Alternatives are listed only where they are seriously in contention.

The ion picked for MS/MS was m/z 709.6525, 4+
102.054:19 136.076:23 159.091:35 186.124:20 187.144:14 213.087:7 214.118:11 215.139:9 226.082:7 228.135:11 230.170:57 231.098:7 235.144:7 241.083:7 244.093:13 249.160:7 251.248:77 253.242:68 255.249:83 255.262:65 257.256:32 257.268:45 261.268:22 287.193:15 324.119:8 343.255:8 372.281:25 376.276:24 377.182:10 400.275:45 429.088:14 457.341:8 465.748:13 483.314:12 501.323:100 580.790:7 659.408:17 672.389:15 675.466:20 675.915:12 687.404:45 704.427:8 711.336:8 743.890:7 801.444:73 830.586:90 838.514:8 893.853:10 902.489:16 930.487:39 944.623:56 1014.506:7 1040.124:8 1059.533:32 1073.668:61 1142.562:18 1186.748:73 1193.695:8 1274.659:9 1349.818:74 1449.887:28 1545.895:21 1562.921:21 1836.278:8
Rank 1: [+229.1629]-GITWNEETLNVYLENPK[+229.1629]K[+229.1629] 99%
Modified residues: a TMT 6/10/11-plex tag on the N-terminus, a TMT 6/10/11-plex tag on K17 and a TMT 6/10/11-plex tag on K18; Chemical formula: C121[13C]12H210N27[15N]3O37; Calculated monoisotopic mass: 2834.5787 Da; Precursor error: +0.8 ppm; Source protein: Cytochrome c, somatic b (A0A3Q2CAD7); Residues: 59-76; Neutral mass: 2834.581 Da; Residues the ladder does not order: N10-V11, P16-K17
Ions assigned:
m/z 501.323: b3
m/z 830.586: y3
m/z 1349.818: y7
m/z 801.444: b5
m/z 1186.748: y6
m/z 1073.668: y5
m/z 230.170: whole tag
m/z 944.623: y4
m/z 400.275: b2
m/z 687.404: b4
m/z 930.487: b6
m/z 159.091: immonium W
m/z 1059.533: b7
m/z 372.281: a2
m/z 376.276: y1
m/z 136.076: immonium Y
m/z 1545.895: y9-NH3
m/z 1562.921: y9
m/z 186.124: internal-NV-CO
m/z 102.054: immonium E
m/z 1142.562: b8-H2O
m/z 659.408: a4
m/z 902.489: a6
m/z 287.193: b1
m/z 187.144: internal-IT-CO
m/z 244.093: internal-NE
m/z 483.314: b3-H2O
m/z 214.118: internal-NV
m/z 228.135: internal-LN
m/z 377.182: internal-NVY
m/z 215.139: internal-IT
m/z 838.514: y10 2+
m/z 231.098: internal-ET
m/z 213.087: internal-ET-H2O
m/z 226.082: internal-NE-H2O

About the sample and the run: Species sampled: Cyprinodon variegatus. Recorded for this sample: run type: fraction series; material: liver; sex: male; TMT mix: 5 ethinyl estradiol 100 ng/L pools and 5 solvent control (DMSO) pools; time: 7 days exposure. Peptides were generated by digestion with trypsin. Recorded on LTQ Orbitrap Elite.